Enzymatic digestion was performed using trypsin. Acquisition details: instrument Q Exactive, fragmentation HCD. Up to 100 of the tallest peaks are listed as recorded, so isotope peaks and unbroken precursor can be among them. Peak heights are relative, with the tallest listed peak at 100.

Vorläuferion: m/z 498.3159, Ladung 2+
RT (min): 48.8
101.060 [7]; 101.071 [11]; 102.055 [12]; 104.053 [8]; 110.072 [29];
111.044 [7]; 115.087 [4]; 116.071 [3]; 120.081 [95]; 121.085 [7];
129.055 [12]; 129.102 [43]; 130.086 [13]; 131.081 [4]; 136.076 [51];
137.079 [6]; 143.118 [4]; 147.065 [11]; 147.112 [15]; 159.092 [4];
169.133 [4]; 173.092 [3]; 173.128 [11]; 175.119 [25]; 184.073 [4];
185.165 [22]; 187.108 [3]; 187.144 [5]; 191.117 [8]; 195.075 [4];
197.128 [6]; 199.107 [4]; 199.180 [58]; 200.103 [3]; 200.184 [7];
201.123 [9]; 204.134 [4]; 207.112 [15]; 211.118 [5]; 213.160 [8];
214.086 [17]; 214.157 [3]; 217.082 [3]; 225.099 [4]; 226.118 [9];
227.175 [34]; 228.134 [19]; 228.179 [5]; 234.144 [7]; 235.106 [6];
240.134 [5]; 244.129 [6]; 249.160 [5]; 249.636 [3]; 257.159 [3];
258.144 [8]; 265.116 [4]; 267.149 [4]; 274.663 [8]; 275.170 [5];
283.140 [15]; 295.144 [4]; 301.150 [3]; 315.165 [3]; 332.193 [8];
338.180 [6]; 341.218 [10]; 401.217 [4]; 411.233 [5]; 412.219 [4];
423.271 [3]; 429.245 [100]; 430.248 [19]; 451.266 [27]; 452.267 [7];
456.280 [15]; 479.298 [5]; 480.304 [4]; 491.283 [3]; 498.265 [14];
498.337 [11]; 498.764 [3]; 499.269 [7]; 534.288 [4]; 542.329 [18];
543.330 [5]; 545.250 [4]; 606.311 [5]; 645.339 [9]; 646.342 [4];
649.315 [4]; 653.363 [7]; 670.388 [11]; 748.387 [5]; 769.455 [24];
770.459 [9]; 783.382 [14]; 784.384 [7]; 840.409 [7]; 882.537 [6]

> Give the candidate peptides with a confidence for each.
1. ILVQIPGQK (secure, 99%)

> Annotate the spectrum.
101.071 [Q immonium]; 129.102 [y1-H2O]; 130.086 [y1-NH3]; 147.112 [y1]; 199.180 [a2]; 200.184 [a2 isotope]; 227.175 [b2]; 228.179 [b2 isotope]; 257.159 [y2-H2O]; 258.144 [y2-NH3]; 275.170 [y2]; 283.140 [internal PGQ]; 315.165 [y3-NH3]; 332.193 [y3]; 341.218 [internal LVQ]; 411.233 [y4-H2O]; 412.219 [y4-NH3]; 429.245 [y4]; 430.248 [y4 isotope]; 542.329 [y5]; 543.330 [y5 isotope]; 653.363 [y6-NH3]; 670.388 [y6]; 769.455 [y7]; 770.459 [y7 isotope]; 882.537 [y8]

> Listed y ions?
y1, y2, y3, y4, y5, y6, y7 and y8.

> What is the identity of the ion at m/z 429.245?
The peak at m/z 429.245 belongs to y4, i.e. the last 4 residues (PGQK), charge 1+.